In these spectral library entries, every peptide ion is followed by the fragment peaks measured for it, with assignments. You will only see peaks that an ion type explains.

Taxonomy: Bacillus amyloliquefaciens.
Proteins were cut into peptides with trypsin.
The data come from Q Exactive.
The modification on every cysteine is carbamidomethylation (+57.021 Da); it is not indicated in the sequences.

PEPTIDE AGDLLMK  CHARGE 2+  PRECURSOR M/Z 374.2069
101.071 49 a2
129.066 53 b2
129.102 100 y1-H2O
130.086 55 y1-NH3
147.113 98 y1
244.094 20 b3
278.154 93 y2
286.140 64 internal-GDL
342.202 16 internal-DLL
399.224 21 internal-GDLL
504.323 17 y4
619.353 14 y5
676.368 90 y6
Assignment confidence: 0.98

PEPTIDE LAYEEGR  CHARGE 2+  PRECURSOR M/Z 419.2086
102.055 14 E immonium
136.076 83 Y immonium
157.134 56 a2
175.119 41 y1
185.129 22 b2
232.140 27 y2
361.182 32 y3
490.228 37 y4
653.288 100 y5
724.324 80 y6
Assignment confidence: 0.99

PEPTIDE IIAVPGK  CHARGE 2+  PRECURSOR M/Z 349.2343
129.102 9 y1-H2O
130.087 5 y1-NH3
147.113 11 y1
204.134 19 y2
283.178 5 y3-H2O
301.188 100 y3
584.376 10 y6
Assignment confidence: 0.95

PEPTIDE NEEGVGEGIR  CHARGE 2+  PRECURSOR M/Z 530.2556
102.055 35 E immonium
175.119 30 y1
216.098 59 a2
226.082 23 b2-H2O
227.065 6 b2-NH3
244.093 46 b2
328.196 4 y3-NH3
345.224 25 y3
356.108 5 b3-NH3
373.136 7 b3
413.128 4 b4-NH3
630.354 15 y6
687.379 100 y7
798.407 14 y8-H2O
816.421 99 y8
Assignment confidence: 0.99

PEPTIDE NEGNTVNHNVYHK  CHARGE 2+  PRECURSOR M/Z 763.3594
102.055 17 E immonium
110.071 100 H immonium
129.102 23 y1-H2O
147.112 23 y1
216.098 33 a2
226.082 18 b2-H2O
244.092 49 b2
266.161 35 y2-H2O
284.172 48 y2
301.129 10 internal-YH
447.233 25 y3
465.220 20 internal-VNHN
641.820 19 y11²⁺
660.346 17 y5
754.848 33 precursor-NH3²⁺
797.400 27 y6
911.445 37 y7
1010.511 24 y8
1079.486 13 b10
1111.558 21 y9
1242.549 32 b11
1282.623 23 y11
Assignment confidence: 0.99

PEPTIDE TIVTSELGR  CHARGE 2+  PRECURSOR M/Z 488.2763
175.118 10 y1
187.144 100 a2
215.139 33 b2
345.221 4 y3
561.295 9 y5
662.346 38 y6
761.411 60 y7
Assignment confidence: 0.99